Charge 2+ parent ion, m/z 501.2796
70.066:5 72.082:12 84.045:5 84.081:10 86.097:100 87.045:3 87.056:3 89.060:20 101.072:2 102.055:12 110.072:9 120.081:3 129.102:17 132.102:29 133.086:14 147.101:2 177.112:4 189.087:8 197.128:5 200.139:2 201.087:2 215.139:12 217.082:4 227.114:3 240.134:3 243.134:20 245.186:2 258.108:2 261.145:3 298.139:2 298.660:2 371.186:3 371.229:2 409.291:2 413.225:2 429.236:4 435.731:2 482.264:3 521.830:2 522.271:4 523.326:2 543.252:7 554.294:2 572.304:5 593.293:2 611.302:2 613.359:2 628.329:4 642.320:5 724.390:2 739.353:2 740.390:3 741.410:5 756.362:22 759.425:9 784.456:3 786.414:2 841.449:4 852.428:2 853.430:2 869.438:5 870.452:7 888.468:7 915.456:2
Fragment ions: y1 at 132.102, y2 at 261.145, y6 at 759.425, y7 at 888.468, b2 at 243.134, b3 at 371.229, b5 at 613.359, b6 at 741.410, b7 at 870.452, b7++ at 435.731, b6-NH3 at 724.390, b7-NH3 at 853.430, a2 at 215.139, internal EQ at 258.108, immonium E-H2O at 84.045, immonium K-NH3 at 84.081, immonium L/I at 86.097, immonium Q at 101.072, immonium E at 102.055
Peptide candidates: {"IEKLEQEL": "likely", "LEQEKLEL": "unlikely", "LEEKLQEL": "unlikely"}
More than one sequence is compatible with the scan.

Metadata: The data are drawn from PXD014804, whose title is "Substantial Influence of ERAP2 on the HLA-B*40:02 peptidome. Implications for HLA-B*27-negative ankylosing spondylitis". The sample is from Homo sapiens. Sample details: strain: HMy2.C1R transfected with HLA-B*40:02; material: B lymphoblastoid cells; extract: HLA class I-bound peptides (W6/32 immunoaffinity, acid elution). Take into account that no protease digestion was applied to these peptides. MS/MS on Q Exactive, fragmentation by HCD.